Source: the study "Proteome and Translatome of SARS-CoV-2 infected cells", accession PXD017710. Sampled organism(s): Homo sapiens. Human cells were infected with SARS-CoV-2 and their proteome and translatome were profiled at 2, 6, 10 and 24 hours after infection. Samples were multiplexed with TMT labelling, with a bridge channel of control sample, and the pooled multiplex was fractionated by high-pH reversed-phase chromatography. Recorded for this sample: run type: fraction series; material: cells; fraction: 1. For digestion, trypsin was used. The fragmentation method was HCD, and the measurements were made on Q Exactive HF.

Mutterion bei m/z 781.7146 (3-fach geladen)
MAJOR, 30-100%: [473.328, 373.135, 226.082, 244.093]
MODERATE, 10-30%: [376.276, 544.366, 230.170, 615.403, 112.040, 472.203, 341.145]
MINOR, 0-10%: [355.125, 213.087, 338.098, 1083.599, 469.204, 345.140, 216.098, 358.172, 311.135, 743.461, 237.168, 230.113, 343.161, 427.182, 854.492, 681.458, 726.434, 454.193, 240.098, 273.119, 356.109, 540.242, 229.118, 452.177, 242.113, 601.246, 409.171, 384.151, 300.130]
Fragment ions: {"376.276": "y1", "473.328": "y2", "237.168": "y2++", "544.366": "y3", "615.403": "y4", "743.461": "y5", "1083.599": "y8", "244.093": "b2", "373.135": "b3", "472.203": "b4", "601.246": "b5", "726.434": "y5-NH3", "854.492": "y6-NH3", "226.082": "b2-H2O", "355.125": "b3-H2O", "356.109": "b3-NH3", "454.193": "b4-H2O", "216.098": "a2", "345.140": "a3", "213.087": "PD internal", "229.118": "EV internal", "273.119": "TNG internal", "300.130": "NGQ internal", "341.145": "QPD internal", "343.161": "NEV internal", "469.204": "QPDQ internal", "540.242": "PDQQA internal", "230.170": "cleaved tag"}
Candidates, best first:
1) [Acetyl]-SNEVETSATNGQPDQQAAPK[TMT6plex] (confident, 99%)
Modified residues: acetylation on the N-terminus and a TMT 6/10/11-plex tag on K20; Precursor mass error: +1.3 ppm; Bond coverage: 10 of 19; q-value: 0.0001; Protein's organism: Homo sapiens; Observed mass: 2342.122 Da; Order taken from the database: S1-N2, T6-Q12, P13-Q15